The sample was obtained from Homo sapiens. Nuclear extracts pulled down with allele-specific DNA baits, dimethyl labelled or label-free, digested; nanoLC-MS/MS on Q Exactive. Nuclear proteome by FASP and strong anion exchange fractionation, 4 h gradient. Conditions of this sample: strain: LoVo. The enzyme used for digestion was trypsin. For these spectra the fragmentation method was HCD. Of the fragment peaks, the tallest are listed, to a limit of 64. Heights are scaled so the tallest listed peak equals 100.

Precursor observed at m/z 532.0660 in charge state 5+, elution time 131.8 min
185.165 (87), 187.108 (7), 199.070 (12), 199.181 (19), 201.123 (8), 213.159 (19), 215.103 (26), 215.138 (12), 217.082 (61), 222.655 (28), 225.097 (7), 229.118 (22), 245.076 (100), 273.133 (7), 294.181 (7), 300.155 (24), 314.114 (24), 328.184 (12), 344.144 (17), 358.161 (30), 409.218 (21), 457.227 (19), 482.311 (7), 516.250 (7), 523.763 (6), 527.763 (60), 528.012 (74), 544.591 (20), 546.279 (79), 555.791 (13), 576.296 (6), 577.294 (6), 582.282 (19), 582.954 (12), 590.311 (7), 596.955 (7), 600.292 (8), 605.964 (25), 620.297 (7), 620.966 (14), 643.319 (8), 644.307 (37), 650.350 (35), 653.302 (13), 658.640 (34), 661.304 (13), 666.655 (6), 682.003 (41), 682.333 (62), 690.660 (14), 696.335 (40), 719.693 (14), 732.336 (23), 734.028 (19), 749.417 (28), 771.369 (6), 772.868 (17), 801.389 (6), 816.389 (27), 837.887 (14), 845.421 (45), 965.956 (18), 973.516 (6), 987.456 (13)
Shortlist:
  [+43.0058]-IVDEILDALSHC[+57.0215]HHKLADHFSR - secure, 98%
Modifications: carbamylation on the N-terminus and carbamidomethylation on C12
Mass error: -1.5 ppm
Intensity explained: 41%
Cleavages seen: 14 of 21
Source protein: F-actin-uncapping protein LRRC16A (CARMIL1, Q5VZK9)
Location: 849-870
Species: Homo sapiens
Precursor neutral mass: 2655.294 Da
Residues the ladder does not order: I1-E4, H11-H13, F20-R22
Identified fragments: LDA internal 300.155; VDE internal 344.144; y6-NH3^2 358.161; y3 409.218; VDEI internal 457.227; b13^3 516.250; y13^3 544.591; y4 546.279; y9^2 555.791; y14^3 582.282; y15^3 605.964; y16^3 644.307; y5 661.304; y17^3 682.003; y17^3 isotope 682.333; b12-H2O^2 696.335; y18^3 719.693; y6 732.336; y12^2 772.868; y13^2 816.389; y7 845.421; y16^2 965.956; y8 973.516